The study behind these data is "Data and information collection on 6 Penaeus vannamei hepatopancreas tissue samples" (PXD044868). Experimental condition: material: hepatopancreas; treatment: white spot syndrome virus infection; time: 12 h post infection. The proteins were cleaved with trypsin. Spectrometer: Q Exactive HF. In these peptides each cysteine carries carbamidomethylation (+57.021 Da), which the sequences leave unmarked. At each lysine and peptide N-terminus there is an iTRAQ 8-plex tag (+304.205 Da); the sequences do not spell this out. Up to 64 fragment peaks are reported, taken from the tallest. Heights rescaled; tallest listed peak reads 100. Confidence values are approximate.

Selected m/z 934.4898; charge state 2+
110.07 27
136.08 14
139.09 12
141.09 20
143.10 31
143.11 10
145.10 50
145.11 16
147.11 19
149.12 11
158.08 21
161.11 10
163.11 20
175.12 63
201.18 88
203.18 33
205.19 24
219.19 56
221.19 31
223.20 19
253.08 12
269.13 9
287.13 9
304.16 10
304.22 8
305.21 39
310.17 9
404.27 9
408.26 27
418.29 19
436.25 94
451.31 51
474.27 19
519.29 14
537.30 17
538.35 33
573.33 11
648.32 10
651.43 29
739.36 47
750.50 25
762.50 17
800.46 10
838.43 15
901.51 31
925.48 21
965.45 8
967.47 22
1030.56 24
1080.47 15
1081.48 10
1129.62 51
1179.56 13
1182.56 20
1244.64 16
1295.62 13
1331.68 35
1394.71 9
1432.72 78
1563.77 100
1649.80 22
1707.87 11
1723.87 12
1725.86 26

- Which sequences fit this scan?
  MTSDVETNIVAVER - confident, 99%

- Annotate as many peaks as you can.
  175.12 y1 | 287.13 y2-NH3 | 304.16 y2 | 408.26 a1 | 436.25 b1 | 474.27 y4 | 519.29 b2-H2O | 537.30 b2 | 573.33 y5 | 739.36 b4 | 800.46 y7 | 838.43 b5 | 901.51 y8 | 925.48 prec-H2O^2+ | 967.47 b6 | 1030.56 y9 | 1129.62 y10 | 1182.56 b8 | 1244.64 y11 | 1295.62 b9 | 1331.68 y12 | 1394.71 b10 | 1432.72 y13

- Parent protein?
  Putative multidrug resistance-associated protein 1 isoform X2 (C7M84_004112, A0A423TLC9), residues 388 to 401; it is shared, with other genes numbering 1.

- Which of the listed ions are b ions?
  b1, b2, b4, b5, b6, b8, b9 and b10.

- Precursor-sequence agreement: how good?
  The error is -0.7 ppm, given a calculated m/z of 934.4905.